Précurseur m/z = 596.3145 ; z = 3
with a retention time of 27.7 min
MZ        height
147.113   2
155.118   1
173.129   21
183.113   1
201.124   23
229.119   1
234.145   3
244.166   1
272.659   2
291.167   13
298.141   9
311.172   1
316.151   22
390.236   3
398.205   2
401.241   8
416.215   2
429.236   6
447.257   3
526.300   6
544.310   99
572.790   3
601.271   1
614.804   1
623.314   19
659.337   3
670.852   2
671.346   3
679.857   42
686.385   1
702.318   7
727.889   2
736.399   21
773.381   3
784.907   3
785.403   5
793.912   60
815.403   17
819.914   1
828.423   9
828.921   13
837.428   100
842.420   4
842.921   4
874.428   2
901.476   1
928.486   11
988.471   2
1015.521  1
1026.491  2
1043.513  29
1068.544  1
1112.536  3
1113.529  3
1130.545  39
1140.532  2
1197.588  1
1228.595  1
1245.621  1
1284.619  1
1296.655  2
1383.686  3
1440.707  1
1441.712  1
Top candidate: ISDIITRNTNDPGVGSK
Match confidence: very strong
Mass error: -0.2 ppm
Share of listed intensity explained: 79%
Bond coverage: 16 of 16
Protein match: Transcriptional regulator Kaiso (ZBTB33, Q86T24)
Protein's organism: Homo sapiens
Measured neutral mass: 1785.922 Da
Order not fixed by the main ion series: none
Fragment assignments: y1 147.113 | y2 234.145 | y3 291.167 | y4 390.236 | y5 447.257 | y6 544.310 | y6++ 272.659 | y7 659.337 | y8 773.381 | y9 874.428 | y10 988.471 | y11++ 572.790 | y12 1245.621 | y12++ 623.314 | y13++ 679.857 | y14++ 736.399 | y15++ 793.912 | y16++ 837.428 | b2 201.124 | b3 316.151 | b4 429.236 | b12++ 670.852 | y6-H2O 526.300 | y12-NH3 1228.595 | y12-NH3++ 614.804 | y13-NH3++ 671.346 | y14-NH3++ 727.889 | y15-H2O++ 784.907 | y15-NH3++ 785.403 | y16-H2O++ 828.423 | y16-NH3++ 828.921 | b2-H2O 183.113 | b3-H2O 298.141 | a2 173.129 | a4 401.241 | internal DI 229.119 | internal PGVG 311.172 | internal PGVGS 398.205

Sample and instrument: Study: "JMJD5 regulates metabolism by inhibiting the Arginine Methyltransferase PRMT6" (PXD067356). The study's record names Homo sapiens and Mus musculus. Recorded for this sample: genotype: JMJD5 wild type. Digested with trypsin. Tandem mass spectra were obtained on Orbitrap Fusion Lumos by means of HCD fragmentation.